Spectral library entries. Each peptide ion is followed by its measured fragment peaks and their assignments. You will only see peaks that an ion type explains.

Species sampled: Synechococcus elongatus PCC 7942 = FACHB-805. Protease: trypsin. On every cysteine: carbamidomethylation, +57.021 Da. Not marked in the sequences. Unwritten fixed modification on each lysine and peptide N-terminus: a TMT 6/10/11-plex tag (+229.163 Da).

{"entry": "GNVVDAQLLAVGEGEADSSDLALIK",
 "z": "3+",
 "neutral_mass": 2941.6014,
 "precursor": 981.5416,
 "mz_values": [230.170,244.093,258.109,315.130,376.276,489.360,500.303,599.372,602.444,673.481,714.398,785.435,786.564,885.499,901.594,913.494,988.625,1026.578,1075.658,1139.664,1210.699,1261.719,1309.771,1633.846],
 "intensity_values": [94.6,15.2,8.4,10.1,100.0,45.5,22.7,28.7,33.0,21.8,56.9,20.3,16.0,7.5,7.7,79.2,7.8,38.2,11.0,24.9,27.5,9.8,11.2,9.9],
 "ann": ["intact tag","int GEG","int GEA","int DAQ","y1","y2","b3","b4","y3","y4","b5","b6","y5","a7","y6","b7","y7","b8","y8","b9","b10","y10","b11","y14"]}
Confidence in the match: confident